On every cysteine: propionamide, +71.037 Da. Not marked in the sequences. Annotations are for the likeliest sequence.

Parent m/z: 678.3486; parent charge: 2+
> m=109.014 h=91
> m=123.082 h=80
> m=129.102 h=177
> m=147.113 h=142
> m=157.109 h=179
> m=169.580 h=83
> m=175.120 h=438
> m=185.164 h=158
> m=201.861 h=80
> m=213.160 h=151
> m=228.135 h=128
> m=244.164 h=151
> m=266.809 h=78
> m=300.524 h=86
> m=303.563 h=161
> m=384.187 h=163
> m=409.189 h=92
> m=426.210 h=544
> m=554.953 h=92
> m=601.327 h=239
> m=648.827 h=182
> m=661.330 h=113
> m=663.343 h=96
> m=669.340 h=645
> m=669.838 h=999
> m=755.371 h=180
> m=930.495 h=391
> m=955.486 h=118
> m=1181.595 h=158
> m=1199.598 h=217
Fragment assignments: 669.84 precursor-NH3++ | 669.34 precursor-H2O++ | 426.21 b4 | 175.12 y1 | 930.50 y8 | 601.33 y5 | 1199.60 y11 | 755.37 b7 | 157.11 y1-H2O | 384.19 y3-NH3 | 1181.60 b11 | 955.49 b9 | 409.19 b4-NH3
Sequence: RPGDSLELSPER (90%)
PTMs: none | Monoisotopic mass: 1354.6841 Da | Mass error: -1.1 ppm | Share of listed intensity explained: 68% | Bonds covered: 5 of 11 | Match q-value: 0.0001 | Protein match: Hydroxyproline dehydrogenase (PRODH2, A6QQ74) | Protein positions: 179-190 | Observed mass: 1354.683 Da

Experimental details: Source species: Bos taurus. The sample: strain: German Holstein; material: kidney cortex and medulla; medium: total mixed ration, 15% crude protein. Proteolysis was carried out with trypsin. The data come from Q Exactive HF.